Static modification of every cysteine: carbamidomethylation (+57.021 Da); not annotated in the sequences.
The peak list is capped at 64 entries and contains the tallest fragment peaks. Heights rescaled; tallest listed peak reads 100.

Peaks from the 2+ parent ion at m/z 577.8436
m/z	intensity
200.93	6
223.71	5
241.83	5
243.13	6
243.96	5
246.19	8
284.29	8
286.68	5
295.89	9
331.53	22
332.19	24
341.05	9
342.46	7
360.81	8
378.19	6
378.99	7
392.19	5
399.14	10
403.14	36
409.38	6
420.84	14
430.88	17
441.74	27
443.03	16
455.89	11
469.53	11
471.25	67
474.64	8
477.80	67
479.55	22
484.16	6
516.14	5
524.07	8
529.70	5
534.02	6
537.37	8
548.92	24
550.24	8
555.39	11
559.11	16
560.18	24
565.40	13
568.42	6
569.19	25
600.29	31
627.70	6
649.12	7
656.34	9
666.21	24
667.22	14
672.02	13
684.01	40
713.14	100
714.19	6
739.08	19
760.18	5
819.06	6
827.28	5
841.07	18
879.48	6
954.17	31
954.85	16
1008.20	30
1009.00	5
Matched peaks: 471.25 y4, 600.29 y5 +E, 713.14 y6 +L, 841.07 y7 +Q, 954.17 y8 +L, 477.80 y8(2+), 200.93 b2 +VT, 684.01 b6, 1008.20 b9 +PQV, 295.89 b3-18, 666.21 b6-18, 714.19 y6+i, 1009.00 b9+i
Shortlist:
* VTLQLEPQVK, probability 0.99
PTMs: none
Elemental formula: C52H91N13O16
Monoisotopic mass: 1153.6707 Da
Precursor mass error: +1.7 ppm
Cleavages seen: 6 of 9
Order taken from the database: V1-T2, P7-V9

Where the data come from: Species sampled: Trichococcus patagoniensis. Sample conditions: strain: DSM 18806T; material: cells; treatment: growth at 30 °C; extract: French press lysate, in-gel tryptic digest; fraction: gel slice c. Peptides were generated by digestion with trypsin. Fragmentation: CID; instrument: LTQ Orbitrap. Low-resolution MS/MS; allow 0.5 m/z on fragment masses.